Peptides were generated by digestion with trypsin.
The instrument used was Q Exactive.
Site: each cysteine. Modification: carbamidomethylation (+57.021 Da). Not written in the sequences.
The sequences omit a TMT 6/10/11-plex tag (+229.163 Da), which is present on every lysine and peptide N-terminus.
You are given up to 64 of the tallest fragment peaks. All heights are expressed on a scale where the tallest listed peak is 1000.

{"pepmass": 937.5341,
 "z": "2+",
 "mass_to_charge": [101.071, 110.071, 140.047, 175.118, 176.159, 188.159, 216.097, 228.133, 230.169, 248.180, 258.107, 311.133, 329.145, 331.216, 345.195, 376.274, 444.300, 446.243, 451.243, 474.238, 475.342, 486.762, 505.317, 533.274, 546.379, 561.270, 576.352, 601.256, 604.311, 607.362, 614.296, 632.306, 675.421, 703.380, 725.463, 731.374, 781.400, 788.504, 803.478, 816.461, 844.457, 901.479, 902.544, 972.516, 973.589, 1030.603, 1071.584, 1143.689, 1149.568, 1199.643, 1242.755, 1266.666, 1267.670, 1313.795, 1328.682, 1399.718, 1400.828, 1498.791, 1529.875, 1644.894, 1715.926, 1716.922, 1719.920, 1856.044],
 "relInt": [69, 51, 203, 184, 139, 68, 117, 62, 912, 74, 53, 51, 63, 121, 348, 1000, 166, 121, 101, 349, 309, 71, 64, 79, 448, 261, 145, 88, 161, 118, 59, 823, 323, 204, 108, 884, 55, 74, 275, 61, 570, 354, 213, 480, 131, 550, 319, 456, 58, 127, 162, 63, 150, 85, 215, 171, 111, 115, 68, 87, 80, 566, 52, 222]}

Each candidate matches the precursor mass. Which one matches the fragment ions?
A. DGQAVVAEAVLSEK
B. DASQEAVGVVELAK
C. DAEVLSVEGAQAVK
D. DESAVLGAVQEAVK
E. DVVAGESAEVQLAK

D, peptide DESAVLGAVQEAVK.

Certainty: 99%
Peaks accounted for: [(376.27, "y1"), (230.17, "tag ion"), (731.37, "b5"), (632.31, "b4"), (844.46, "b6"), (1030.60, "y8"), (972.52, "b8"), (1143.69, "y9"), (546.38, "y3"), (901.48, "b7"), (474.24, "b2"), (345.20, "b1"), (675.42, "y4"), (1071.58, "b9"), (475.34, "y2"), (803.48, "y5"), (561.27, "b3"), (1328.68, "b11"), (902.54, "y6"), (703.38, "a5"), (1399.72, "b12"), (1242.76, "y10"), (604.31, "a4"), (973.59, "y7"), (1199.64, "b10"), (446.24, "a2"), (1498.79, "b13"), (1400.83, "y12"), (1313.80, "y11"), (533.27, "a3"), (101.07, "Imm-Q"), (1529.88, "y13"), (329.15, "int QEA"), (228.13, "int VQ"), (816.46, "a6"), (614.30, "b4-H2O"), (258.11, "int QE"), (311.13, "int QEA-H2O")]